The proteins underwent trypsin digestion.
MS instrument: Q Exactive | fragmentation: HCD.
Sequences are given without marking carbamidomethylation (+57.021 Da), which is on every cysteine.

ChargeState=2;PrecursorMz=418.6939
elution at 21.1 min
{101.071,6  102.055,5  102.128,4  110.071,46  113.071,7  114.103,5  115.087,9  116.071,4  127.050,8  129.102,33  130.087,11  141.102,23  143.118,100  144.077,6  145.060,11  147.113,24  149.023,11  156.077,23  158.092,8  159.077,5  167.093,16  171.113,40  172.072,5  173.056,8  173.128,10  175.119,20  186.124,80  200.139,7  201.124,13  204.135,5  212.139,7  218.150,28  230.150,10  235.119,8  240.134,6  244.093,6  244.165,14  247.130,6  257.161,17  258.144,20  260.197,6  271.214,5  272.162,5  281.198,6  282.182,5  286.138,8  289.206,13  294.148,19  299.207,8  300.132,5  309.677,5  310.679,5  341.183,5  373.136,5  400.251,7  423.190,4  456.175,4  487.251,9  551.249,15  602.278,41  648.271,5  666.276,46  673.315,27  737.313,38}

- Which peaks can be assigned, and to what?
  147.11 is y1; 294.15 is y2; 423.19 is y3; 551.25 is y5; 666.28 is y6; 737.31 is y7; 171.11 is b2; 286.14 is b3; 129.10 is y1-H2O; 130.09 is y1-NH3; 230.15 is y2-CH4SO; 487.25 is y5-CH4SO; 602.28 is y6-CH4SO; 648.27 is y6-H2O; 673.32 is y7-CH4SO; 143.12 is a2; 258.14 is a3; 244.09 is int. AN(deam)G; 373.14 is int. N(deam)GAE; 102.06 is immonium E

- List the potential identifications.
  1. VAN(deam)GAEM(ox)K, 0.99

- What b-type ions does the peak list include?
  b2 and b3.

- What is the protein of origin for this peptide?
  Retroviral-like aspartic protease 1 (ASPRV1, Q53RT3), residues 245 to 252.

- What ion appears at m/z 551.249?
  Ion y5 is the peak at m/z 551.249: the last 5 residues (GAEMK), charge 1+.